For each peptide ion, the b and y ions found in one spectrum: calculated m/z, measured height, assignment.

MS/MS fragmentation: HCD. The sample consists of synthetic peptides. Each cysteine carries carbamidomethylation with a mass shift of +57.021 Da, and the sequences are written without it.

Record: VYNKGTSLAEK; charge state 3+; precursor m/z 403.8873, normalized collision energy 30
{833.473, 221} "y8"
{705.378, 1000} "y7"
{648.356, 165} "y6"
{555.793, 674} "y10++"
{474.261, 572} "y9++"
{417.240, 146} "y8++"
{347.193, 241} "y3"
{276.155, 273} "y2"
{147.113, 809} "y1"

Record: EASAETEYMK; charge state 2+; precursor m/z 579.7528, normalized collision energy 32
{1029.456, 62} "y9"
{958.419, 656} "y8"
{871.387, 387} "y7"
{800.349, 940} "y6"
{718.289, 5} "b7"
{671.307, 1000} "y5"
{589.246, 8} "b6"
{570.259, 249} "y4"
{515.232, 10} "y9++"
{488.199, 8} "b5"
{479.713, 20} "y8++"
{441.217, 487} "y3"
{436.197, 12} "y7++"
{400.678, 5} "y6++"
{359.156, 17} "b4"
{336.157, 5} "y5++"
{288.119, 183} "b3"
{278.153, 404} "y2"
{201.087, 418} "b2"
{147.113, 313} "y1"

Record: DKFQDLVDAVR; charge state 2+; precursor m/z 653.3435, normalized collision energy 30
{1062.558, 1000} "y9"
{915.489, 740} "y8"
{787.431, 586} "y7"
{672.404, 347} "y6"
{595.830, 210} "y10++"
{559.320, 316} "y5"
{460.251, 214} "y4"
{391.198, 365} "b3"
{345.224, 346} "y3"
{244.129, 495} "b2"
{175.119, 609} "y1"

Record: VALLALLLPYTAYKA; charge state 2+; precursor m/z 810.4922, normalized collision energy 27
{1449.872, 19} "y13"
{1336.787, 128} "y12"
{1223.703, 421} "y11"
{1152.666, 429} "y10"
{1039.582, 562} "y9"
{926.498, 717} "y8"
{813.414, 1000} "y7"
{807.570, 109} "b8"
{765.968, 18} "b14++"
{716.361, 29} "y6"
{694.486, 386} "b7"
{581.402, 557} "b6"
{553.298, 124} "y5"
{468.318, 473} "b5"
{452.250, 44} "y4"
{397.281, 229} "b4"
{381.213, 51} "y3"
{284.197, 585} "b3"
{218.150, 198} "y2"
{171.113, 204} "b2"

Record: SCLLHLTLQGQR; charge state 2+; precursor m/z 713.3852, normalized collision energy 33
{1178.700, 96} "y10"
{1065.616, 308} "y9"
{952.532, 1000} "y8"
{825.429, 76} "b7"
{815.473, 972} "y7"
{724.381, 129} "b6"
{702.389, 826} "y6"
{669.869, 59} "y11++"
{611.297, 306} "b5"
{601.342, 186} "y5"
{589.854, 49} "y10++"
{562.300, 20} "b10++"
{533.312, 91} "y9++"
{488.258, 138} "y4"
{476.770, 444} "y8++"
{474.238, 127} "b4"
{361.154, 707} "b3"
{360.199, 136} "y3"
{248.070, 586} "b2"
{175.119, 163} "y1"

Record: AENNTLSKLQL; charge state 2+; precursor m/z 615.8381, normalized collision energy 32
{1099.574, 91} "b10"
{1030.589, 226} "y9"
{971.516, 533} "b9"
{916.546, 213} "y8"
{858.432, 168} "b8"
{802.503, 507} "y7"
{730.337, 90} "b7"
{701.456, 696} "y6"
{643.305, 106} "b6"
{588.372, 1000} "y5"
{550.291, 66} "b10++"
{530.221, 245} "b5"
{501.340, 396} "y4"
{486.261, 52} "b9++"
{429.719, 67} "b8++"
{429.173, 164} "b4"
{373.245, 97} "y3"
{315.130, 268} "b3"
{260.160, 348} "y2"
{201.087, 941} "b2"
{132.102, 252} "y1"

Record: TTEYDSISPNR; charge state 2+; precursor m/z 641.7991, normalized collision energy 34
{1181.543, 40} "y10"
{1080.496, 592} "y9"
{951.453, 823} "y8"
{897.384, 4} "b8"
{788.390, 834} "y7"
{697.268, 5} "b6"
{673.363, 1000} "y6"
{610.235, 11} "b5"
{586.331, 308} "y5"
{473.247, 908} "y4"
{386.215, 408} "y3"
{332.145, 113} "b3"
{289.162, 34} "y2"
{203.103, 380} "b2"

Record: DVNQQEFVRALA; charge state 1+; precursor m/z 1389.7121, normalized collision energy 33
{1274.685, 1000} "y11"
{1116.543, 184} "b9"
{1061.574, 146} "y9"
{933.515, 119} "y8"
{714.305, 288} "b6"
{676.414, 443} "y6"
{585.263, 235} "b5"
{529.346, 137} "y5"
{457.204, 192} "b4"
{430.277, 151} "y4"
{329.146, 180} "b3"

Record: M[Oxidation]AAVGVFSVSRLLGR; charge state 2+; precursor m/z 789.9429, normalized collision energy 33
{1190.700, 398} "y11"
{1034.611, 331} "y9"
{716.425, 580} "y14++"
{680.907, 234} "y13++"
{645.388, 285} "y12++"
{290.117, 673} "b3"
{219.080, 885} "b2"
{175.119, 1000} "y1"

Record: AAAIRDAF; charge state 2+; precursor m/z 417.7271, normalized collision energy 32
{763.410, 248} "y7"
{692.373, 1000} "y6"
{669.368, 41} "b7"
{621.336, 325} "y5"
{598.331, 102} "b6"
{508.251, 177} "y4"
{483.304, 10} "b5"
{352.150, 3} "y3"
{346.690, 7} "y6++"
{327.203, 3} "b4"
{311.171, 2} "y5++"
{299.669, 2} "b6++"
{237.123, 8} "y2"
{214.119, 47} "b3"
{166.086, 153} "y1"
{143.081, 366} "b2"

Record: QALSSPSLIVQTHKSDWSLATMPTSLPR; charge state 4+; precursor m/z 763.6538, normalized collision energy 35
{1561.768, 18} "y14"
{1359.709, 19} "y12"
{1173.630, 21} "y11"
{1086.598, 24} "y10"
{1078.052, 20} "y19++"
{1028.518, 16} "y18++"
{983.505, 16} "b18++"
{973.514, 150} "y9"
{964.488, 16} "y17++"
{913.965, 16} "y16++"
{902.476, 226} "y8"
{801.429, 142} "y7"
{784.420, 24} "b8"
{670.388, 1000} "y6"
{573.336, 131} "y5"
{472.288, 86} "y4"
{401.218, 15} "y7++"
{385.256, 31} "y3"
{335.698, 123} "y6++"
{313.187, 91} "b3"
{272.172, 104} "y2"
{200.103, 121} "b2"
{175.119, 120} "y1"

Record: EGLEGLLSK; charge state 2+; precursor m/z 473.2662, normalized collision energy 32
{816.483, 87} "y8"
{759.461, 82} "y7"
{646.377, 560} "y6"
{599.304, 3} "b6"
{517.334, 1000} "y5"
{486.219, 3} "b5"
{460.313, 93} "y4"
{429.198, 5} "b4"
{380.234, 30} "y7++"
{347.229, 392} "y3"
{300.155, 225} "b3"
{234.145, 772} "y2"
{230.660, 4} "y4++"
{187.071, 172} "b2"
{147.113, 179} "y1"

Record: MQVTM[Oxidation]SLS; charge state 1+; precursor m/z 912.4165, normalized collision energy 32
{807.374, 44} "b7"
{694.290, 98} "b6"
{653.317, 27} "y6"
{607.258, 84} "b5"
{554.249, 135} "y5"
{460.222, 230} "b4"
{453.201, 112} "y4"
{359.175, 390} "b3"
{306.166, 31} "y3"
{260.106, 1000} "b2"
{219.134, 20} "y2"